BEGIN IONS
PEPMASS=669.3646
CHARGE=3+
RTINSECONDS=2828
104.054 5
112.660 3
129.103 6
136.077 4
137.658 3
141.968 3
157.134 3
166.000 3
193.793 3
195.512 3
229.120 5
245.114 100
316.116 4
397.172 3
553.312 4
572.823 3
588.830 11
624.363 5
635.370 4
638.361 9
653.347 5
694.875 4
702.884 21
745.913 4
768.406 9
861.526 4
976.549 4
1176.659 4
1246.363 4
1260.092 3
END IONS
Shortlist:
- HIGKQALLDEAVEMLIPE: 99%
Modified residues: none
Precursor mass error: +8.2 ppm
Bonds covered: 9 of 17
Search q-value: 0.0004
Source protein: Trigger factor (tig, A0A1M6IYP4)
Neutral mass: 2005.072 Da
Peptide ends: one end was not made by the enzyme
Residues the ladder does not order: H1-A6, P17-E18
Ions assigned: imm. M (104.054), internal LD (229.120), y2 (245.114), internal DEA (316.116), b10++ (553.312), b11++ (588.830), b6 (635.370), b12++ (638.361), b13++ (702.884), b14++ (768.406), b8 (861.526), b9 (976.549), b11 (1176.659)

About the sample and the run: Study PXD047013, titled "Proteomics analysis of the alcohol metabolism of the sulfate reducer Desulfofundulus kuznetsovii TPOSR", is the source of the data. Taxonomy: Desulfofundulus sp. TPOSR. Sample details: strain: TPOSR (DSM 110707); genome: GCF_011393055.1; material: cells; time: mid-exponential phase. The digesting enzyme was trypsin. Acquisition: HCD on Orbitrap Exploris 480.